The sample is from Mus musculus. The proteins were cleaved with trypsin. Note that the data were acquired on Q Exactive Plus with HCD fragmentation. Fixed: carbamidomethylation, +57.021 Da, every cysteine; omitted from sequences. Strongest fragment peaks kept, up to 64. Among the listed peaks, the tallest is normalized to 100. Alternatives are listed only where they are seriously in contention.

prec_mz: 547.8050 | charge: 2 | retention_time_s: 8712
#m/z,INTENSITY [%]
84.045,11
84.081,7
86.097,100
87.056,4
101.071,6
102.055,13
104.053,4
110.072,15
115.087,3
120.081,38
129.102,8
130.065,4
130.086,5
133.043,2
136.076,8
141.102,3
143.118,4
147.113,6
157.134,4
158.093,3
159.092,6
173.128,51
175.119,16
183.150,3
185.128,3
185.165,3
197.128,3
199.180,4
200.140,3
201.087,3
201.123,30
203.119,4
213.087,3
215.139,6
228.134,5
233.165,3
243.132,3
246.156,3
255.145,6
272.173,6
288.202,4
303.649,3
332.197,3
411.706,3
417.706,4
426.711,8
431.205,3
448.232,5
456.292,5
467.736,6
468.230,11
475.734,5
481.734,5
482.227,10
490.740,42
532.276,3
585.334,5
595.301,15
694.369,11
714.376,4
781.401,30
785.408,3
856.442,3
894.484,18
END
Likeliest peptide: LSLSRM[Oxidation]PFK [high]
Modified residues: oxidation on M6; Theoretical neutral mass: 1093.5954 Da; Mass error: +0.0 ppm; Explained intensity: 50%; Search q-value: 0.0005; Source protein: Tubulin-specific chaperone D (Tbcd, Q8BYA0); Location: 689-697; Precursor neutral mass: 1093.595 Da; Residues the ladder does not order: L1-S2, R5-F8
Matched peaks:
84.08	K-NH3 immonium
86.10	L/I immonium
104.05	M immonium
120.08	F immonium
129.10	y1-H2O+
130.09	y1-NH3+
147.11	y1+
173.13	a2+
201.12	b2+
694.37	y5+
781.40	y6+
894.48	y7+